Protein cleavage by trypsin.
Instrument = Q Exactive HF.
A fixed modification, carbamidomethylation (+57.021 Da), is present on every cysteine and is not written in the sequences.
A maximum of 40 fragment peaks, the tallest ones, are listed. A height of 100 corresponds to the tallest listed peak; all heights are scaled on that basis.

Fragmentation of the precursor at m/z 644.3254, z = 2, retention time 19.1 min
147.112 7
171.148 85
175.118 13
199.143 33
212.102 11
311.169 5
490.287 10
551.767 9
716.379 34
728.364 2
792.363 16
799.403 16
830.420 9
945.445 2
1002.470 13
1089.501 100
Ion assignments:
147.112: y1+ +K
490.287: y4+ +TLE
716.379: y6+ +PE
830.420: y7+ +N
945.445: y8+ +D
1002.470: y9+ +G
1089.501: y10+ +S
199.143: b2+ +VV
171.148: a2+
212.102: int(NP)
Potential peptides: {"VVSGDNPETLEK": "99%"}
Elemental formula: C54H90N14O22 | Calculated mass: 1286.6354 Da | Mass error: +0.6 ppm | Backbone bonds with an ion: 7 of 11 | Observed mass: 1286.636 Da